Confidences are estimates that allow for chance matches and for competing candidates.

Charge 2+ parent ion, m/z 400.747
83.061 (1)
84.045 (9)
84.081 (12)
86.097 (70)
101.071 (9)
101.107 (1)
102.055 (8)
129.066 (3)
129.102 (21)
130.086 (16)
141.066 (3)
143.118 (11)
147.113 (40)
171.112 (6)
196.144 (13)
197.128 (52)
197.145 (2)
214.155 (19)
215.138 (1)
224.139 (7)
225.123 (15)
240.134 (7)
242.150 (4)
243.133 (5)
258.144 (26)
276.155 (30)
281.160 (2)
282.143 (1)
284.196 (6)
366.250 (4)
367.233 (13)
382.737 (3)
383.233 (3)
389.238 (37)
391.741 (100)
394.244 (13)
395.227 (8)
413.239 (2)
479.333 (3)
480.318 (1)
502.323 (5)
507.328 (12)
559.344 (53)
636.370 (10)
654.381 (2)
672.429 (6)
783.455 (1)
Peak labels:
y(1): 147.113
y(2): 276.155
y(3): 389.238
y(4): 502.323
y(5): 559.344
y(6): 672.429
b(2): 242.150
b(6): 654.381
y(1)-H2O: 129.102
y(1)-NH3: 130.086
y(2)-H2O: 258.144
b(2)-H2O: 224.139
b(2)-NH3: 225.123
b(3)-H2O: 281.160
b(3)-NH3: 282.143
b(4)-H2O: 394.244
b(4)-NH3: 395.227
b(5)-H2O: 507.328
b(6)-H2O: 636.370
a(1): 101.071
a(2): 214.155
prec-H2O²⁺: 391.741
internal LG-CO: 143.118
internal LG: 171.112
internal IE-CO: 215.138
internal IE: 243.133
internal LGL: 284.196
internal GLIE: 413.239
Imm-E-H2O: 84.045
Imm-K-NH3: 84.081
Imm-L/I: 86.097
Imm-K: 101.107
Imm-E: 102.055
Ranked matches:
* QLGLIEK (0.99)
Modified residues: none
Molecular formula: C36H65N9O11
Monoisotopic mass: 799.4804 Da
Bonds covered: 6 of 6
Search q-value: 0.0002
Organism: Synechocystis sp.
Neutral mass: 799.479 Da
Order not fixed by the main ion series: none

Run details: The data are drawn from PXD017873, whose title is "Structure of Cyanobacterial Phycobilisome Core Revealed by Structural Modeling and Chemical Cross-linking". Taxonomy: Synechocystis sp. PCC 6803 substr. GT-S. Experimental condition: treatment: BS3 chemical cross-linking. Proteins were cut into peptides with trypsin. Tandem mass spectra were obtained on Q Exactive HF.